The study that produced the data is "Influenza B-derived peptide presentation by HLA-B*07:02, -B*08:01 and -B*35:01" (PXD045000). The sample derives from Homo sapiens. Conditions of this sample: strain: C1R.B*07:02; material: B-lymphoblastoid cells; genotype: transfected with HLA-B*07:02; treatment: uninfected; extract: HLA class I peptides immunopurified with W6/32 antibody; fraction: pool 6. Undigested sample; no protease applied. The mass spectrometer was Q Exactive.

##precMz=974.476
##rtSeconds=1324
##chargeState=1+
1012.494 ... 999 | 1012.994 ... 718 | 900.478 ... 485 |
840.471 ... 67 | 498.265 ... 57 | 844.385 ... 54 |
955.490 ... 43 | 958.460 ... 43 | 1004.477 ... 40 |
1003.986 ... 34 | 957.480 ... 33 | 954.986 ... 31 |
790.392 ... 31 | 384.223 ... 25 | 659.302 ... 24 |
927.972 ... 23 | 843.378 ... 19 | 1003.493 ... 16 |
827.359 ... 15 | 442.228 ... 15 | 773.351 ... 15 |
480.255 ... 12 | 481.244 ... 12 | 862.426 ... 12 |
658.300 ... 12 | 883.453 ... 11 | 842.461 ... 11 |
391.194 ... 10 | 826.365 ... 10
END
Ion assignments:
442.228,b4
658.300,b6
790.392,y7
826.365,b8-NH3
843.378,b8
Possible identities:
1. SPKESENAL	90%
Chemical formula: C40H67N11O17; Bond coverage: 4 of 8; From protein: GATOR1 complex protein DEPDC5 (DEPDC5, O75140); Observed mass: 973.469 Da; Residues the ladder does not order: S1-P2, K3-E4, S5-E6, N7-A8